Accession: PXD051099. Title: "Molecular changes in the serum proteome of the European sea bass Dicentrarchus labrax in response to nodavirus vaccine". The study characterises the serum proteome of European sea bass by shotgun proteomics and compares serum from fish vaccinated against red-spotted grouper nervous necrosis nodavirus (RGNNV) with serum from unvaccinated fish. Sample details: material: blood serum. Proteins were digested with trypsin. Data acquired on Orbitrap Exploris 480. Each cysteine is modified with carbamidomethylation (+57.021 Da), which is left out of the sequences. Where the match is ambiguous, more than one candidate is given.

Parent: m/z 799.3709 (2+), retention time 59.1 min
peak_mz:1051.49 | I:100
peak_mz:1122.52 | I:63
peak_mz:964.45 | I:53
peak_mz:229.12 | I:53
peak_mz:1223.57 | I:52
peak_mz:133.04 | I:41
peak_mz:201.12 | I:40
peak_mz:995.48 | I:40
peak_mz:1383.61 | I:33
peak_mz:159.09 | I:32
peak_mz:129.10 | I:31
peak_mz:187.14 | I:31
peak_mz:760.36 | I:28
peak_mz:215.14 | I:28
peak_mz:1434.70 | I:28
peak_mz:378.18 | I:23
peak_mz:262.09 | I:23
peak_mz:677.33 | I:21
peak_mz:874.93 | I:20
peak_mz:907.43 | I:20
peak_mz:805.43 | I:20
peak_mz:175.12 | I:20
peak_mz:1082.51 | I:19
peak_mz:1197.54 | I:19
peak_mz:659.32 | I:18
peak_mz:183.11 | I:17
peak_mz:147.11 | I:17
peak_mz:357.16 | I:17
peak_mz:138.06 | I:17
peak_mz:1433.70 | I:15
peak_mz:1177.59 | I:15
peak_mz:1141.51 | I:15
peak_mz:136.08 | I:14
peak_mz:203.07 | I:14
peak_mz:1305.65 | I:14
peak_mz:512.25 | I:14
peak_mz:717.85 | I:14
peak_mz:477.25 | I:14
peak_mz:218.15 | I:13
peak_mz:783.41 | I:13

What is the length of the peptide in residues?
Length: 14 residues.

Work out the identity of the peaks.
175.12 -> y1, 512.25 -> y4, 659.32 -> y5, 760.36 -> y6, 907.43 -> y7, 964.45 -> y8, 1051.49 -> y9, 1122.52 -> y10, 1223.57 -> y11, 1383.61 -> y12, 215.14 -> b2, 357.16 -> b3-H2O, 187.14 -> a2, 262.09 -> internal TC, 133.04 -> Imm-C(cam), 136.08 -> Imm-Y

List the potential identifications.
  LTCTASGFTFSSYR | high, 99%
Another precursor seems to contribute: IDSSDESNIEQEEIKAEVCAK/3 at m/z 798.70, with 147.11 -> y1, 218.15 -> y2, 229.12 -> b2, 378.18 -> y3, 477.25 -> y4, 677.33 -> y6, 805.43 -> y7, 1433.70 -> y12